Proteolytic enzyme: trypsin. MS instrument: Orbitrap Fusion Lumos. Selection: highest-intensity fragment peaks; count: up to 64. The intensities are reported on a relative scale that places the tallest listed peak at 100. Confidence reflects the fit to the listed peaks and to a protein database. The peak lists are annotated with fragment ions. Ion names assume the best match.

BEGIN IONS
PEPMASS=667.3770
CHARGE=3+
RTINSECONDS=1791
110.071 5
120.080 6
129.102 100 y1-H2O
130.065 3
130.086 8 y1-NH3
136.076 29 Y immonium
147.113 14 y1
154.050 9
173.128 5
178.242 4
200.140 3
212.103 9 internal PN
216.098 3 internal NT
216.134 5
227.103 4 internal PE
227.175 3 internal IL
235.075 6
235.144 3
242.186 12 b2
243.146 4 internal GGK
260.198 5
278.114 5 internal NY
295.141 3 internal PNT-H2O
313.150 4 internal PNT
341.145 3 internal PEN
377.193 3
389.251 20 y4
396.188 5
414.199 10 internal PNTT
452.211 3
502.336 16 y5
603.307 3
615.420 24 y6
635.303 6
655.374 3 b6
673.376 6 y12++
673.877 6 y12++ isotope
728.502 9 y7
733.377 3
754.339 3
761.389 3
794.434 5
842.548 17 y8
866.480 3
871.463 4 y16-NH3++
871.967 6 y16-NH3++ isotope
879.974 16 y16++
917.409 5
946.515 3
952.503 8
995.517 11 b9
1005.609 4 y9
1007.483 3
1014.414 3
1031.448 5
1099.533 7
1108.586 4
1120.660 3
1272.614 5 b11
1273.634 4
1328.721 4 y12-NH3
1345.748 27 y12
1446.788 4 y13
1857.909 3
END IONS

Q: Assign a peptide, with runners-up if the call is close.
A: IKPNTTPENYNILIGGKK (confidence 0.99)

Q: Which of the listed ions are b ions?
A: b2, b6, b9 and b11.